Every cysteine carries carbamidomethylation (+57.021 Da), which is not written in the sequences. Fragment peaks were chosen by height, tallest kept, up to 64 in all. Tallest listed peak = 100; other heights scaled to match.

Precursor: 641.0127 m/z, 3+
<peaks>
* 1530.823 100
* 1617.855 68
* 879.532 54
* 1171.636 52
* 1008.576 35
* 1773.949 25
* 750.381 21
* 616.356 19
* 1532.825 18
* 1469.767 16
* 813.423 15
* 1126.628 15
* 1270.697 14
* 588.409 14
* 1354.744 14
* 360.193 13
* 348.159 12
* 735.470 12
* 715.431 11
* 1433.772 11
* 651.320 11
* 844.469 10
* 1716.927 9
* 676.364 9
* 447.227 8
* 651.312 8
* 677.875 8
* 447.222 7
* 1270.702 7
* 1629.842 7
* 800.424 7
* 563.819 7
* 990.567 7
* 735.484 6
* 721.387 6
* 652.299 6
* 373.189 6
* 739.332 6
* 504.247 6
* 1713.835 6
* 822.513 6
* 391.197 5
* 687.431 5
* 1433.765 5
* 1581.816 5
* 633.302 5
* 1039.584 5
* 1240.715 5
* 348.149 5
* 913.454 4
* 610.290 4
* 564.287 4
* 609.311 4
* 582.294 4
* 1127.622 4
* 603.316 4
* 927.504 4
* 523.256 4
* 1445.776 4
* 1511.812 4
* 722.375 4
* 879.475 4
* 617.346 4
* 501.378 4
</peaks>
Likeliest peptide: FGVSPYVYEGSFSLLKK, high
Elemental formula: C93H137N19O25 | Monoisotopic mass: 1920.0033 Da | Mass error: +6.7 ppm | Explained intensity: 63% | Backbone bonds with an ion: 13 of 16 | Measured neutral mass: 1920.016 Da | Residues the ladder does not order: L14-K17
Explained peaks:
348.159	int SPY
360.193	int PYV
373.189	b4-H2O
391.197	b4
447.227	int VSPY
501.378	y4
523.256	int PYVY
588.409	y5
633.302	b6-H2O
651.312	b6
652.299	int PYVYE
735.470	y6
750.381	b7
800.424	y14-H2O²⁺
822.513	y7
879.532	y8
913.454	b8
990.567	y9-H2O
1008.576	y9
1171.636	y10
1270.702	y11
1433.765	y12
1530.823	y13
1617.855	y14
1716.927	y15
1773.949	y16

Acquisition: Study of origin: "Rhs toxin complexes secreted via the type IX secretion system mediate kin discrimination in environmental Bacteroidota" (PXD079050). Sampled organism(s): Chryseobacterium nematophagum. Sample details: material: culture supernatant (secreted proteins); time: overnight culture; extract: TCA precipitation. Proteins were cut into peptides with trypsin. Acquisition was done on timsTOF HT.